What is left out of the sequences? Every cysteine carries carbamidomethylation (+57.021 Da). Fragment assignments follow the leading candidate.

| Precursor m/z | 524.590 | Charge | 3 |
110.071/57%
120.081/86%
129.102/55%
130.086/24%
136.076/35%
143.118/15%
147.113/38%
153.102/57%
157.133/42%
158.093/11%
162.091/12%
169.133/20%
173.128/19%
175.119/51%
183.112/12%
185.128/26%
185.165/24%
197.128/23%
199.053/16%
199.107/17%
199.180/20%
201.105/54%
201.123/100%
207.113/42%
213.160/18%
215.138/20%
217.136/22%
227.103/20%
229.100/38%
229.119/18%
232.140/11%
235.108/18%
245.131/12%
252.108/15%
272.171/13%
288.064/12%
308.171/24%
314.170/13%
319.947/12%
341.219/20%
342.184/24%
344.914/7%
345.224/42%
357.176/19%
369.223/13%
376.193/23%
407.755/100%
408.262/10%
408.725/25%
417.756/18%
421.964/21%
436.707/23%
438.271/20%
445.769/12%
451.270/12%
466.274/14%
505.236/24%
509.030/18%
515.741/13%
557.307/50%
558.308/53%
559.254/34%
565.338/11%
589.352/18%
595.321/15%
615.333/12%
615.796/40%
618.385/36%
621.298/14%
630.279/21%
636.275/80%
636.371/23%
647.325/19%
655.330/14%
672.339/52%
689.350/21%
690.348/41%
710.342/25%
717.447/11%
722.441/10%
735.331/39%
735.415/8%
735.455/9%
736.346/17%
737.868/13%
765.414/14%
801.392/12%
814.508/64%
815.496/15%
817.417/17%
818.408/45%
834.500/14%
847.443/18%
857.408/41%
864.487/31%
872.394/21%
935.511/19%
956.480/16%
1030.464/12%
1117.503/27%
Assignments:
175.119	y(1)
232.140	y(2)
376.193	y(4)
505.236	y(5)
636.275	y(6)
872.394	y(8)
436.707	y(8)++
1030.464	y(10)
515.741	y(10)++
1117.503	y(11)
559.254	y(11)++
615.796	y(12)++
672.339	y(13)++
229.100	b(2)
342.184	b(3)
158.093	y(1)-NH3
201.105	a(2)
110.071	immonium H
Best hit: PMLLSGTHVMEGSGR
Assignment confidence: 90%
Could also be: n/a
Modified residues: none
Calculated monoisotopic mass: 1570.7596 Da
Explained intensity: 23%
Bond coverage: 10 of 14
Measured neutral mass: 1570.748 Da
Order not shown by the fragments: P1-M2, G6-T7, H8-V9, G12-S13

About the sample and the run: The sample comes from Homo sapiens. The spectra were recorded with HCD fragmentation.